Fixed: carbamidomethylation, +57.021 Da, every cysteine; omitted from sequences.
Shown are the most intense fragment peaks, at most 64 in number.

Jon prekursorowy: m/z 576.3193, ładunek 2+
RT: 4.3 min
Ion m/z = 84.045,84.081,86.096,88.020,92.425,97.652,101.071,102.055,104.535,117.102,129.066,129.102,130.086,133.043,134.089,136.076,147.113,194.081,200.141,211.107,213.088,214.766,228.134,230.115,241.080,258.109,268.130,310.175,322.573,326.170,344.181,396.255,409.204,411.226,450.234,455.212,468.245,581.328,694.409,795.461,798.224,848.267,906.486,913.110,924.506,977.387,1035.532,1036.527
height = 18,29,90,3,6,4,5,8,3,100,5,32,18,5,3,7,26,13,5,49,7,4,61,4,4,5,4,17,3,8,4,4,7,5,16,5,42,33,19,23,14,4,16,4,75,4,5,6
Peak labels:
y1	147.113
y2	310.175
y3	411.226
y4	468.245
y5	581.328
y6	694.409
y7	795.461
y8	924.506
b2	228.134
y1-H2O	129.102
y1-NH3	130.086
y4-H2O	450.234
y8-H2O	906.486
y9-NH3	1035.532
b2-NH3	211.107
a2	200.141
internal QE-CO	230.115
internal QE	258.109
internal ETL-H2O	326.170
internal ETL	344.181
imm. E-H2O	84.045
imm. K-NH3	84.081
imm. L/I	86.096
imm. Q	101.071
imm. E	102.055
imm. Y	136.076
y9-NH3+i	1036.527
Plausible peptides:
1. VQETLLGTYK (0.99)
Mods: none
Molecular formula: C52H86N12O17
Calculated mass: 1150.6234 Da
Mass error: +0.6 ppm
Bond coverage: 8 of 9
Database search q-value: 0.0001
From protein: Serine/threonine-protein kinase CtkA (ctkA, Q9ZKJ5)
Protein positions: 71-80
Neutral mass: 1150.624 Da

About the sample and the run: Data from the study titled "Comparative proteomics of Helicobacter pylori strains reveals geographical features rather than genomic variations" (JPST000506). Digestion was done with trypsin.